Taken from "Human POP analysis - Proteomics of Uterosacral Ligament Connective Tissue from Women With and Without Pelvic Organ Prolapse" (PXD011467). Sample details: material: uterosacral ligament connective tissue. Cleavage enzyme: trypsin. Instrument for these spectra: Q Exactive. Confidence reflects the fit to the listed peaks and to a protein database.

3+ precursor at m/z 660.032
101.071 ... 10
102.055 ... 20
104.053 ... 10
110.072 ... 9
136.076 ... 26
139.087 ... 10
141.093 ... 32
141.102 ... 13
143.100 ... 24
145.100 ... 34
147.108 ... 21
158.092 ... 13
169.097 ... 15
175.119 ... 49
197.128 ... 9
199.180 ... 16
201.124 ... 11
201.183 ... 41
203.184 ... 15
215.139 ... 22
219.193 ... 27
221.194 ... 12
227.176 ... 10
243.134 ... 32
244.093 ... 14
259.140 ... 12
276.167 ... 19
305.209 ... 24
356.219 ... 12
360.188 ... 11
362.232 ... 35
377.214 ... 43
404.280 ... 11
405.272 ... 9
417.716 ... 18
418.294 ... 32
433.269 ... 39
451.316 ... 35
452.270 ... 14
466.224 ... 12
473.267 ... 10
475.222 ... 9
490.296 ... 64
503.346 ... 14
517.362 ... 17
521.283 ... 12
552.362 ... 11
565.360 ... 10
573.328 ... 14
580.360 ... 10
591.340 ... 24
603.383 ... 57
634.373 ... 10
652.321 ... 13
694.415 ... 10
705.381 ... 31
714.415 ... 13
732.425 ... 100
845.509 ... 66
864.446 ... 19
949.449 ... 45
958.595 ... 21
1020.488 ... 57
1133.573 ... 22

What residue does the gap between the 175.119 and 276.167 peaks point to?
Gap: 101.048 | Match: threonine (T) | Residue mass: 101.048

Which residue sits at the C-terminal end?
Arginine [R].

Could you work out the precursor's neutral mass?
First m/z − 1.00728, then × 3: 1977.074 Da.

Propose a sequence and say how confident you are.
- (+304.21)-GAGTNEDALIEILTTR [0.99]

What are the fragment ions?
102.055 -> imm. E; 158.092 -> y1-17; 175.119 -> y1; 197.128 -> internal LT-18; 199.180 -> internal LI-28; 215.139 -> internal LT; 227.176 -> internal LI; 243.134 -> internal IE; 244.093 -> internal NE; 259.140 -> y2-17; 276.167 -> y2; 356.219 -> internal LIE; 360.188 -> y3-17; 362.232 -> b1; 377.214 -> y3; 405.272 -> a2; 433.269 -> b2; 473.267 -> y4-17; 490.296 -> b3; 573.328 -> b4-18; 591.340 -> b4; 603.383 -> y5; 705.381 -> b5; 714.415 -> y6-18; 732.425 -> y6; 845.509 -> y7; 949.449 -> b7; 958.595 -> y8; 1020.488 -> b8; 1133.573 -> b9

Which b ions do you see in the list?
b1, b2, b3, b4, b5, b7, b8 and b9.

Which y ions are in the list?
y1, y2, y3, y5, y6, y7 and y8.

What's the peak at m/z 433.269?
The ion b2 gives the peak at m/z 433.269; it corresponds to the first 2 residues (GA), charge 1+.